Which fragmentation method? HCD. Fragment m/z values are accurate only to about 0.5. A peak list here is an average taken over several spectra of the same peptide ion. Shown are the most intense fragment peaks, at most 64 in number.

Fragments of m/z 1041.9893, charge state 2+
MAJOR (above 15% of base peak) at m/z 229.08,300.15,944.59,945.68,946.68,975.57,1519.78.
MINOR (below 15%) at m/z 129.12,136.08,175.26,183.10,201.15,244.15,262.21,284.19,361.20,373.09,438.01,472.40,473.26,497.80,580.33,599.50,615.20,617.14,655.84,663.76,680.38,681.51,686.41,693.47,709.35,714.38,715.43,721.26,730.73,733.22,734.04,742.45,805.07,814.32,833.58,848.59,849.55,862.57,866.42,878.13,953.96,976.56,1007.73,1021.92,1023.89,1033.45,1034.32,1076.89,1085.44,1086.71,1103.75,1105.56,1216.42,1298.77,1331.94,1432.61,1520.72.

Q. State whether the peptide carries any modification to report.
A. No, there is none to report.

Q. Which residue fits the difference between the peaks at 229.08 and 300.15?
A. gap=71.07; residue=alanine (A); residue mass=71.04

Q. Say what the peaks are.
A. 262.21 y(2) +DK, 361.20 y(3) +V, 733.22 y(6) +NEE, 862.57 y(7) +E, 975.57 y(8) +L, 1103.75 y(9) +Q, 1216.42 y(10) +I, 1331.94 y(11) +D, 1432.61 y(12) +T, 1519.78 y(13) +S, 229.08 b(2) +VE, 300.15 b(3) +A, 129.12 y(1)-H2O, 244.15 y(2)-H2O, 472.40 y(4)-H2O, 849.55 b(8)-H2O, 201.15 a(2), 136.08 imm Y, 976.56 y(8) iso1, 1520.72 y(13) iso1

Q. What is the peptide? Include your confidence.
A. VEATYSTDIQLENEEVDK (0.99)

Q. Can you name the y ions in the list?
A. y2, y3, y6, y7, y8, y9, y10, y11, y12 and y13.

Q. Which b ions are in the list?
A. b2 and b3.